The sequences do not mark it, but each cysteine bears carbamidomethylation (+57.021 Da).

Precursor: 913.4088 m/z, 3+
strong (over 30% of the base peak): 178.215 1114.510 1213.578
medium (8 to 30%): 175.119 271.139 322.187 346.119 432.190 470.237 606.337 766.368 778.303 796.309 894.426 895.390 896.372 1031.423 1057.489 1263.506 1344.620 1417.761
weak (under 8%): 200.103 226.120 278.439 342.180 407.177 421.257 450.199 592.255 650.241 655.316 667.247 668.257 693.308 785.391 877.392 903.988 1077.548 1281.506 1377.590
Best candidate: AAQAQGQSCEYSLMVGYQCGQVFR 99%
Modified residues: only the fixed ones | Formula: C115H176N34O38S3 | Calculated mass: 2737.2047 Da | Error: -0.0 ppm | Bond coverage: 16 of 23 | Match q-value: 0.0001 | Observed mass: 2737.205 Da | Order not shown by the fragments: A1-Q3, G6-Q7, S8-E10, Y11-S12, G20-Q21
Assigned peaks: y_1 at 175.119, AQ internal at 200.103, b_3 at 271.139, y_2 at 322.187, b_4 at 342.180, QCG internal at 346.119, y_3 at 421.257, b_5 at 470.237, y_5 at 606.337, b_7 at 655.316, y_6 at 766.368, y_7-NH3 at 877.392, y_7 at 894.426, b_10 at 1031.423, y_8 at 1057.489, y_9 at 1114.510, y_10 at 1213.578, b_12-H2O at 1263.506, b_12 at 1281.506, y_11 at 1344.620

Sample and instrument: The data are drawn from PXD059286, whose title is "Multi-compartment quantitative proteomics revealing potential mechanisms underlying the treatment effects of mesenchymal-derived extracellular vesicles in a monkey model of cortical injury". The biological source of the sample is Macaca mulatta. Sample conditions: material: depleted plasma; health: cortical injury of primary motor cortex; time: 14 days after injury (before second infusion). The protease here was trypsin. The fragmentation method was HCD, and the measurements were made on Orbitrap Fusion Lumos.